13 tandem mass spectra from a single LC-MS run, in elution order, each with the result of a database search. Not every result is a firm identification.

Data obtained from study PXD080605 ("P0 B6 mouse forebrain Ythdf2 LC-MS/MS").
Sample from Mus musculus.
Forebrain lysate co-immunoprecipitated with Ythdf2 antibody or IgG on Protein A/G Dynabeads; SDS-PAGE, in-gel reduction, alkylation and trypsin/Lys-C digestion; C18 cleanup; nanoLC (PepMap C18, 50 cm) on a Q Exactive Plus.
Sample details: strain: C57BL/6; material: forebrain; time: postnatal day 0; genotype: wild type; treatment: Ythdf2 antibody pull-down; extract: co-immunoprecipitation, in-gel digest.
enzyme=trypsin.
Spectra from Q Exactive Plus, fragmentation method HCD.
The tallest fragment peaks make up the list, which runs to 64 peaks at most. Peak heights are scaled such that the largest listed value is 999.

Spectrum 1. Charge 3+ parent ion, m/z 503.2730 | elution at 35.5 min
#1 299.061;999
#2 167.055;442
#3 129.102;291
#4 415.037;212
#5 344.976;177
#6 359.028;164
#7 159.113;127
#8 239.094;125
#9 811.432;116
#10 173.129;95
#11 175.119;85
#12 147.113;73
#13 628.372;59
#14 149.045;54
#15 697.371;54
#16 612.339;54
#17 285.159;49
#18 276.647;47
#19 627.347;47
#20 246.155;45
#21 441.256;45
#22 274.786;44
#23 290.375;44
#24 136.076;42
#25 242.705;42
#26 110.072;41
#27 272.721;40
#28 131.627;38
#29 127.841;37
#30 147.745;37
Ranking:
  [Carbamidomethyl]-RLNQQPSQGLGPR 35%
Peak identities: 175.119 y1, 627.347 y6, 811.432 y8, 441.256 b3, 285.159 b4(2+), 697.371 b5, 276.647 b4-17(2+)

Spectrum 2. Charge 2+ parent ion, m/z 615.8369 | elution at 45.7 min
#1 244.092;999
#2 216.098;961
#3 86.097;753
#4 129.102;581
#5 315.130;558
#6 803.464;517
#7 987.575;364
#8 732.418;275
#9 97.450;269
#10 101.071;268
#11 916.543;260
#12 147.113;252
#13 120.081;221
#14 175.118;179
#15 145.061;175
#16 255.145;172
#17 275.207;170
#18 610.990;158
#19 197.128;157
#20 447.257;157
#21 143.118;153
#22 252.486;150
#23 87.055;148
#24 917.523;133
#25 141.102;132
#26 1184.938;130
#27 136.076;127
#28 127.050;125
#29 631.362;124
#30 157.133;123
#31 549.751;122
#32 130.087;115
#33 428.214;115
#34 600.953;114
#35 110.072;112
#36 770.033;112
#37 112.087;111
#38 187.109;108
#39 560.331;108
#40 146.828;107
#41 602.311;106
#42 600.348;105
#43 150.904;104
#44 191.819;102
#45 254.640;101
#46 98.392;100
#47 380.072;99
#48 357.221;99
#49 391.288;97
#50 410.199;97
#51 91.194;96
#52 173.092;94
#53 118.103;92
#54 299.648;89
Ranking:
  D[Carbamidomethyl]AALATALGDKK 35%
  [Carbamidomethyl]-DAALATALGDKK 30%
Too few site-determining ions to place the modification firmly.
Peak identities for the leading candidate: 147.113 y1, 275.207 y2, 447.257 y4, 560.331 y5, 732.418 y7, 803.464 y8, 916.543 y9, 987.575 y10, 244.092 b2, 315.130 b3, 428.214 b4, 129.102 y1-18, 130.087 y1-17, 410.199 b4-18, 145.061 a1, 216.098 a2, 173.092 internal AT, 86.097 imm L/I

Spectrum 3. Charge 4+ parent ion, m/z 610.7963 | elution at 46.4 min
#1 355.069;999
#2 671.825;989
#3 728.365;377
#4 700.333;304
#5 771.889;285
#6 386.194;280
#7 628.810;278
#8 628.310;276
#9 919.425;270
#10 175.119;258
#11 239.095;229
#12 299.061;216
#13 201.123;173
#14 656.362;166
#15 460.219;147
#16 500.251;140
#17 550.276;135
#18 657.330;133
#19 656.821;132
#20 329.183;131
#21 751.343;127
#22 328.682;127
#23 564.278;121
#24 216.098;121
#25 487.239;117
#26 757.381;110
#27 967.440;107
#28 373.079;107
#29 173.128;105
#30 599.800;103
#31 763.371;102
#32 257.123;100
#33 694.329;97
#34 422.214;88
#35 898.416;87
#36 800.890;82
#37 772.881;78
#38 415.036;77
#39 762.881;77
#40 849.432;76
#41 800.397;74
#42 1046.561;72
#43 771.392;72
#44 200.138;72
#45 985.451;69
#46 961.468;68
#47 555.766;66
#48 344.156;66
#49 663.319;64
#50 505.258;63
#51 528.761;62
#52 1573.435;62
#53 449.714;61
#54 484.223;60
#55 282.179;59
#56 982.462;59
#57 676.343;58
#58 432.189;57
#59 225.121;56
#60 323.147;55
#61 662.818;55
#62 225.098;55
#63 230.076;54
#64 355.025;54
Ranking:
  [Carbamidomethyl]-NLHQSNFSLSGAQIDDNNPRR 55%
  NLH[Carbamidomethyl]QSNFSLSGAQIDDNNPRR 15%
Too few site-determining ions to place the modification firmly.
Peak identities for the leading candidate: 175.119 y1, 656.362 y5, 328.682 y5(2+), 771.392 y6, 386.194 y6(2+), 500.251 y8(2+), 564.278 y9(2+), 599.800 y10(2+), 628.310 y11(2+), 671.825 y12(2+), 728.365 y13(2+), 771.889 y14(2+), 422.214 b3, 550.276 b4, 751.343 b6, 898.416 b7, 449.714 b7(2+), 985.451 b8, 982.462 y8-17, 555.766 y9-17(2+), 662.818 y12-18(2+), 663.319 y12-17(2+), 762.881 y14-18(2+), 763.371 y14-17(2+), 967.440 b8-18, 484.223 b8-18(2+), 173.128 internal SL-28, 201.123 internal SL, 216.098 internal QS, 230.076 internal DN, 257.123 internal GAQ, 329.183 internal LSGA, 344.156 internal SGAQ, 628.810 y11(2+) isotope

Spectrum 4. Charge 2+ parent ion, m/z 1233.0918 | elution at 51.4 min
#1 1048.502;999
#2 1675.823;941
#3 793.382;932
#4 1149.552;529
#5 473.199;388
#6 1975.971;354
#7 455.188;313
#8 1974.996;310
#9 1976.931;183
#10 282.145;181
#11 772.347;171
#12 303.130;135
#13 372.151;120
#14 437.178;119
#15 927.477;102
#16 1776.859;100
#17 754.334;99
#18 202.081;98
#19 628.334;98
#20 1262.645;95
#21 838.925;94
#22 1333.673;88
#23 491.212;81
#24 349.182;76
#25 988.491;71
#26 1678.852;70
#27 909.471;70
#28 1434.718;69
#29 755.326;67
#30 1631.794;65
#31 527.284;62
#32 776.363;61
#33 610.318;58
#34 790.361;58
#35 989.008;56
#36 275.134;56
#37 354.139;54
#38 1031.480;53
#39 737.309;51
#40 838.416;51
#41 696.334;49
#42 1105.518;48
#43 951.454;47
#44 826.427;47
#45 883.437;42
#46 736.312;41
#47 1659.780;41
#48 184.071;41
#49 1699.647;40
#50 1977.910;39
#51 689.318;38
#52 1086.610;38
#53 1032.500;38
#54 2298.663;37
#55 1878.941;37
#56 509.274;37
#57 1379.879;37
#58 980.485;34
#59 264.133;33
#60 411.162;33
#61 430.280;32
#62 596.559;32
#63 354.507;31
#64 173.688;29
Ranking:
  [Carbamidomethyl]-SGTSTPTTPGSTAITPGTPPSYSSR 75%
Peak identities: 349.182 y3, 696.334 y6, 793.382 y7, 951.454 y9, 1048.502 y10, 1149.552 y11, 1262.645 y12, 1333.673 y13, 1434.718 y14, 1675.823 y17, 838.416 y17(2+), 1776.859 y18, 1974.996 y20, 202.081 b2, 303.130 b3, 491.212 b5, 689.318 b7, 790.361 b8, 1031.480 b11, 776.363 y7-17, 184.071 b2-18, 372.151 b4-18, 473.199 b5-18, 772.347 b8-18, 275.134 a3, 264.133 internal PPS-18, 282.145 internal PPS, 527.284 internal PGSTAI, 838.925 y17(2+) isotope

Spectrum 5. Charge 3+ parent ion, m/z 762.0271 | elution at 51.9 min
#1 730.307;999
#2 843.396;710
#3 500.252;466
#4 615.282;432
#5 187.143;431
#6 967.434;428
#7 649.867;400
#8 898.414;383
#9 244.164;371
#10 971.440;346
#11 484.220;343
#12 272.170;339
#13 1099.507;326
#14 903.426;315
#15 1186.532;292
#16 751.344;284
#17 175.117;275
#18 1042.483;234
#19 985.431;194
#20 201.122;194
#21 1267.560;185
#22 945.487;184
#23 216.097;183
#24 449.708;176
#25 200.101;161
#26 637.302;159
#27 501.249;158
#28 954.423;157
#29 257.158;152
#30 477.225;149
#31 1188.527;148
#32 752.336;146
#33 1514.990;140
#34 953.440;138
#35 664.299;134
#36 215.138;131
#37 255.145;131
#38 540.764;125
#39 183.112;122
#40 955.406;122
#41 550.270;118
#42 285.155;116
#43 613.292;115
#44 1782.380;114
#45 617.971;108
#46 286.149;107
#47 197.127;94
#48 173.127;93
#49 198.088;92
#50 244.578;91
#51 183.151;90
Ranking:
  [Carbamidomethyl]-NLHQSNFSLSGAQIDDNNPR 70%
Peak identities: 175.117 y1, 272.170 y2, 500.252 y4, 615.282 y5, 730.307 y6, 843.396 y7, 971.440 y8, 1042.483 y9, 1099.507 y10, 1186.532 y11, 285.155 b2, 550.270 b4, 637.302 b5, 751.344 b6, 898.414 b7, 449.708 b7(2+), 985.431 b8, 255.145 y2-17, 953.440 y8-18, 954.423 y8-17, 477.225 y8-18(2+), 967.434 b8-18, 484.220 b8-18(2+), 540.764 b9-18(2+), 257.158 a2, 173.127 internal SL-28, 183.112 internal SL-18, 198.088 internal QS-18, 200.101 internal AQ, 201.122 internal SL, 216.097 internal QS

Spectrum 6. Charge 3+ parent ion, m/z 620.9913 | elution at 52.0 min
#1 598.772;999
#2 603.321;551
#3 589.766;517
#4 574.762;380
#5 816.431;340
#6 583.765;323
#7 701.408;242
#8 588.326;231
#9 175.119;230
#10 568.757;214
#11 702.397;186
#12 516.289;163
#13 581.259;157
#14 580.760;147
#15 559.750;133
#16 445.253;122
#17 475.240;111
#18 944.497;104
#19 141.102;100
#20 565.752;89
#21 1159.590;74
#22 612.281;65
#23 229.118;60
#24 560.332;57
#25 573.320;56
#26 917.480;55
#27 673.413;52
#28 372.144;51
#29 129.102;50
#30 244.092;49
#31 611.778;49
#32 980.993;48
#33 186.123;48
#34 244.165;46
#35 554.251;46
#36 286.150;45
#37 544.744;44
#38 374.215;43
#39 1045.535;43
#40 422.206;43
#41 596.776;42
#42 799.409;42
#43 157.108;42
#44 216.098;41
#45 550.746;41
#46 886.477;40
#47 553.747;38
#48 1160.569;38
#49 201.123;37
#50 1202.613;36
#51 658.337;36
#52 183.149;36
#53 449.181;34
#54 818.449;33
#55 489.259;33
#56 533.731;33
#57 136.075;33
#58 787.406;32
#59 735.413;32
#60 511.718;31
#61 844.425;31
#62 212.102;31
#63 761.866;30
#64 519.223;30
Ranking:
  [Carbamidomethyl]-RNFILDQTNVSAAAQR 65%
Peak identities: 175.119 y1, 374.215 y3, 445.253 y4, 516.289 y5, 603.321 y6, 702.397 y7, 917.480 y9, 1160.569 y11, 475.240 b3, 588.326 b4, 701.408 b5, 816.431 b6, 944.497 b7, 1045.535 b8, 1159.590 b9, 157.108 y1-18, 286.150 y2-17, 229.118 b3-18(2+), 799.409 b6-17, 560.332 a4, 673.413 a5

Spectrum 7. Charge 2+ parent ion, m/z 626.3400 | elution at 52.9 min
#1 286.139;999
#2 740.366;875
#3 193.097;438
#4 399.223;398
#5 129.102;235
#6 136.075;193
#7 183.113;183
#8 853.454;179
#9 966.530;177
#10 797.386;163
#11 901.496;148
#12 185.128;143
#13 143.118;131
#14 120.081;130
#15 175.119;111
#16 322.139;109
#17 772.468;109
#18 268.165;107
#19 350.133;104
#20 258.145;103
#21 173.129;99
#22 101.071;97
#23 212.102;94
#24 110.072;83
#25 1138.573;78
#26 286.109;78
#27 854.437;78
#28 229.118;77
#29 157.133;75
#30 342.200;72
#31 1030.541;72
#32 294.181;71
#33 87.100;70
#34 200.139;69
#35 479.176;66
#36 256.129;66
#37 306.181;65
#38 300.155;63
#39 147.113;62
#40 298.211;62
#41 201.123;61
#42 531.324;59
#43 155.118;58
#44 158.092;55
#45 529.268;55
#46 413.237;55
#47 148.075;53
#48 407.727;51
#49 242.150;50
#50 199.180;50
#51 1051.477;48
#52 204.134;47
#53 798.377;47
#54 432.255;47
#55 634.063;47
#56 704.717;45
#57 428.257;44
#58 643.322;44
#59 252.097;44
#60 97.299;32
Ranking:
  [Carbamidomethyl]-IDIIPNPQER 50%
  ID[Carbamidomethyl]IIPNPQER 40%
Too few site-determining ions to place the modification firmly.
Peak identities for the leading candidate: 175.119 y1, 529.268 y4, 643.322 y5, 740.366 y6, 853.454 y7, 966.530 y8, 286.139 b2, 399.223 b3, 158.092 y1-17, 143.118 a1, 258.145 a2, 201.123 internal DI-28, 212.102 internal PN, 229.118 internal DI, 342.200 internal DII, 101.071 imm Q

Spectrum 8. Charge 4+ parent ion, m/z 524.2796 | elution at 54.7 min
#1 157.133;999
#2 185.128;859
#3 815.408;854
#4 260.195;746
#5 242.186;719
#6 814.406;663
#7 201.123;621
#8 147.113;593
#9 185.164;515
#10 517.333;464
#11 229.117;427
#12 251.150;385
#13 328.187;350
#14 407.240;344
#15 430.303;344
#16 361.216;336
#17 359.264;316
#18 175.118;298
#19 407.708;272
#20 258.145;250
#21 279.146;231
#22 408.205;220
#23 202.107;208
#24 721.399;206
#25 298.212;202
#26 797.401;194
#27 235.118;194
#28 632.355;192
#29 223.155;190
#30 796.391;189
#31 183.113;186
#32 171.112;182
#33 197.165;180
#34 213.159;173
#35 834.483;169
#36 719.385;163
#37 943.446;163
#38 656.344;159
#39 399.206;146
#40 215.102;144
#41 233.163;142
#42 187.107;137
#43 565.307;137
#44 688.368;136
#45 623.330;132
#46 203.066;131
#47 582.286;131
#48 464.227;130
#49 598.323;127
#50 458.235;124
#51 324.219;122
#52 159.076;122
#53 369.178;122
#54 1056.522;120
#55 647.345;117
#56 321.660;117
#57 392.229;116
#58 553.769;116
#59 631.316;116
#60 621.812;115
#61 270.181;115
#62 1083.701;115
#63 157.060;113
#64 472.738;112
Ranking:
  [Carbamidomethyl]-VIHLSNLPHSGYSDSAVLK 65%
  VIH[Carbamidomethyl]LSNLPHSGYSDSAVLK 10%
Too few site-determining ions to place the modification firmly.
Peak identities for the leading candidate: 147.113 y1, 260.195 y2, 359.264 y3, 430.303 y4, 517.333 y5, 632.355 y6, 719.385 y7, 582.286 y11(2+), 270.181 b2, 407.240 b3, 721.399 b6, 834.483 b7, 688.368 b12(2+), 621.812 y12-18(2+), 242.186 a2, 258.145 internal SAV

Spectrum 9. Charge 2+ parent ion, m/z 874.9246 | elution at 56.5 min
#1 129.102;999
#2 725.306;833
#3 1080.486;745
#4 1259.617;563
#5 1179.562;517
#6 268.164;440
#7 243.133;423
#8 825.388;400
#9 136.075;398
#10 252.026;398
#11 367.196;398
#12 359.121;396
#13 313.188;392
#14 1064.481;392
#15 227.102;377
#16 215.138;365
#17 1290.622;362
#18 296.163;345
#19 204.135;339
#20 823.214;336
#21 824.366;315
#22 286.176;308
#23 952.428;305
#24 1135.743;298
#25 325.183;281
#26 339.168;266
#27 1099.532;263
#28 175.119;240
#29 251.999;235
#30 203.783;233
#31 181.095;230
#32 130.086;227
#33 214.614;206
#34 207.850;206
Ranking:
  ELAQQVQQVAD[Carbamidomethyl]DYGK 35%
  ELAQQVQQVADD[Carbamidomethyl]YGK 35%
Too few site-determining ions to place the modification firmly.
Peak identities for the leading candidate: 204.135 y2, 367.196 y3, 725.306 y6, 824.366 y7, 952.428 y8, 1080.486 y9, 1179.562 y10, 243.133 b2, 129.102 y1-18, 130.086 y1-17, 296.163 b3-18, 215.138 a2, 286.176 a3, 313.188 internal LAQ, 359.121 internal AD[Carbamidomethyl]D, 136.075 imm Y

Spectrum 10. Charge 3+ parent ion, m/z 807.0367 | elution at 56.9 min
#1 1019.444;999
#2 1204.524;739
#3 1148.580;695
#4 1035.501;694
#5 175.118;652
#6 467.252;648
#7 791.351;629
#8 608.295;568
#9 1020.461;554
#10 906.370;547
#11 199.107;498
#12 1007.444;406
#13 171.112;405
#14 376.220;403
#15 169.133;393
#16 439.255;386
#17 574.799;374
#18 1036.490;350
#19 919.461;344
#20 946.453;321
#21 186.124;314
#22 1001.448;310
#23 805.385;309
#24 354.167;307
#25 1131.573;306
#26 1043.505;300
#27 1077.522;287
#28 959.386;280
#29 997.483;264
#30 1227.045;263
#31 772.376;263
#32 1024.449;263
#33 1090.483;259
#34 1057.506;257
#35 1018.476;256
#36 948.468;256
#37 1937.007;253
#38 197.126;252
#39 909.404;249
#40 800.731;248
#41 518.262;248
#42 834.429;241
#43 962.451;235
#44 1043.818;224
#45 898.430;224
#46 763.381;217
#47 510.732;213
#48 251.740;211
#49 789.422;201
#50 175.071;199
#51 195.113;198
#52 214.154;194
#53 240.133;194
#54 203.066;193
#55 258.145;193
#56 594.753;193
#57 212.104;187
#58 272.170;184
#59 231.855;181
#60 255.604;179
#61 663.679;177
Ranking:
  DSFDDRGPSLNPVLDYDH[Carbamidomethyl]GSR 25%
  DSFDDRGPSLNPVLDYD[Carbamidomethyl]HGSR 10%
Too few site-determining ions to place the modification firmly.
Peak identities for the leading candidate: 175.118 y1, 791.351 y6, 906.370 y7, 1019.444 y8, 608.295 y10(2+), 1035.501 y18(2+), 203.066 b2, 1090.483 b10, 1204.524 b11, 1001.448 y8-18, 805.385 y14-17(2+), 959.386 b9-18, 175.071 a2

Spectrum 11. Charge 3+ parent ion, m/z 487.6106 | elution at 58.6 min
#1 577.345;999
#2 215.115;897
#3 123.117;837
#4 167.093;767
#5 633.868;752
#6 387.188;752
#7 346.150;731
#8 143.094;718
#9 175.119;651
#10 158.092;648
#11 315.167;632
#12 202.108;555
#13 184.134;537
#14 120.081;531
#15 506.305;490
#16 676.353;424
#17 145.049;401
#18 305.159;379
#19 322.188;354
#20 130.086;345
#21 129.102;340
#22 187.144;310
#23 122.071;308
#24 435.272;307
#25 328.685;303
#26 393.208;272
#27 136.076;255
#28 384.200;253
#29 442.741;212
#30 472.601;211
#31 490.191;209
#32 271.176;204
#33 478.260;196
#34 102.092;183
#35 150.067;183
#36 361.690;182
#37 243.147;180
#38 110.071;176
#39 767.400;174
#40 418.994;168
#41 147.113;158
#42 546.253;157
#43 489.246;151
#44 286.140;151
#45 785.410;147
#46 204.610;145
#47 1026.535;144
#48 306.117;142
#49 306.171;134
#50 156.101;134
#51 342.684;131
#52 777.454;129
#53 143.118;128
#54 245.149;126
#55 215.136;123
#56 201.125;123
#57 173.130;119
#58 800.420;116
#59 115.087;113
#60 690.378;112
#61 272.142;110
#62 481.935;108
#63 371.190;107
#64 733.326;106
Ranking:
  H[Carbamidomethyl]GRYLTVAAIFR 50%
  [Carbamidomethyl]-HGRYLTVAAIFR 25%
Too few site-determining ions to place the modification firmly.
Peak identities for the leading candidate: 175.119 y1, 322.188 y2, 435.272 y3, 506.305 y4, 577.345 y5, 777.454 y7, 633.868 y11(2+), 204.610 b3(2+), 286.140 b4(2+), 342.684 b5(2+), 785.410 b6, 393.208 b6(2+), 442.741 b7(2+), 478.260 b8(2+), 1026.535 b9, 158.092 y1-17, 305.159 y2-17, 245.149 y4-17(2+), 767.400 b6-18, 384.200 b6-18(2+), 167.093 a1, 481.935 precursor-17(3+), 173.130 internal TV-28, 201.125 internal TV, 110.071 imm H, 120.081 imm F, 136.076 imm Y

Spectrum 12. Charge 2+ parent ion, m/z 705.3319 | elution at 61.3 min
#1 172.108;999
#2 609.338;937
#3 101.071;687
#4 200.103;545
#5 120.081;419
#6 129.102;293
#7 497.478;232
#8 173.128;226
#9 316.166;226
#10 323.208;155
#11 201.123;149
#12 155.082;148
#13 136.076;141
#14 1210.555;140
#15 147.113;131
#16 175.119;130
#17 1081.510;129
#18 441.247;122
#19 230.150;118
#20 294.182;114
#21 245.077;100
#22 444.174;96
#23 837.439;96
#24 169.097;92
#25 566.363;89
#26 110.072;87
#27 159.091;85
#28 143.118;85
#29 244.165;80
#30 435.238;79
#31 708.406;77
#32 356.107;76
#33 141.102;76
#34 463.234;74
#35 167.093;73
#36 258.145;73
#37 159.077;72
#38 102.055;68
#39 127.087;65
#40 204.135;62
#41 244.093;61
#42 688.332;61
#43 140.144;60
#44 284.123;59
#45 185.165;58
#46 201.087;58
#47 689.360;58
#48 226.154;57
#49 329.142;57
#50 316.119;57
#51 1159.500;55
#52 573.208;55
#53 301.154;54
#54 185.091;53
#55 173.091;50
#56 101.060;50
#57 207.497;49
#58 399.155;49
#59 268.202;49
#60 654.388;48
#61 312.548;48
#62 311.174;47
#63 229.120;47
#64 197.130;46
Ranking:
  [Carbamidomethyl]-AAEDEEVPAFFK 70%
Peak identities: 147.113 y1, 294.182 y2, 441.247 y3, 609.338 y5, 708.406 y6, 837.439 y7, 1081.510 y9, 1210.555 y10, 200.103 b2, 329.142 b3, 444.174 b4, 573.208 b5, 129.102 y1-18, 101.071 a1, 172.108 a2, 301.154 a3, 141.102 internal PA-28, 169.097 internal PA, 173.091 internal AE-28, 201.087 internal AE, 245.077 internal ED, 316.166 internal PAF, 463.234 internal PAFF, 102.055 imm E, 120.081 imm F

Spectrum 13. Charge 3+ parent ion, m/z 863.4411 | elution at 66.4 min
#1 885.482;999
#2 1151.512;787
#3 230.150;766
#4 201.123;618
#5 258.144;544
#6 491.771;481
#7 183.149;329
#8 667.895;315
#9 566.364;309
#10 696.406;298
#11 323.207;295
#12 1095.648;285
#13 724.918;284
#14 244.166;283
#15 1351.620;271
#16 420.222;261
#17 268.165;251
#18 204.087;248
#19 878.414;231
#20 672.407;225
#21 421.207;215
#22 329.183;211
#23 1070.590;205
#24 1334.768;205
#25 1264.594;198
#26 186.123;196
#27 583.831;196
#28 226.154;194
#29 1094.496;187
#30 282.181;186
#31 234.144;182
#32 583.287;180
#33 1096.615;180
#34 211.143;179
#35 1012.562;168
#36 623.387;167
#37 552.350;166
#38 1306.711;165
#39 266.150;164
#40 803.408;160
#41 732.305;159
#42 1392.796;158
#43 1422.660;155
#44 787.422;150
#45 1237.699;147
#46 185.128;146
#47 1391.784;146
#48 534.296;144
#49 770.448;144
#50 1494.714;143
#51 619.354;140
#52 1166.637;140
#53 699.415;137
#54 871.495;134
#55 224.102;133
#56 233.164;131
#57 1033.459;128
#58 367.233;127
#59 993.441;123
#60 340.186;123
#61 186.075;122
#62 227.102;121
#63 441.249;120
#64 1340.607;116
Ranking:
  [Carbamidomethyl]-KGPLVFGEPIAASLGTDGTHYWSK 45%
  K[Carbamidomethyl]GPLVFGEPIAASLGTDGTHYWSK 25%
Too few site-determining ions to place the modification firmly.
Peak identities for the leading candidate: 234.144 y2, 420.222 y3, 583.287 y4, 878.414 y7, 993.441 y8, 1094.496 y9, 1151.512 y10, 1264.594 y11, 1351.620 y12, 1422.660 y13, 186.123 b1, 552.350 b5, 699.415 b6, 885.482 b8, 491.771 b9(2+), 583.831 b11(2+), 1237.699 b12, 619.354 b12(2+), 268.165 b5-17(2+), 1306.711 b13-18, 258.144 internal SLG, 282.181 internal PIA, 329.183 internal ASLG, 340.186 internal EPI, 367.233 internal GPLV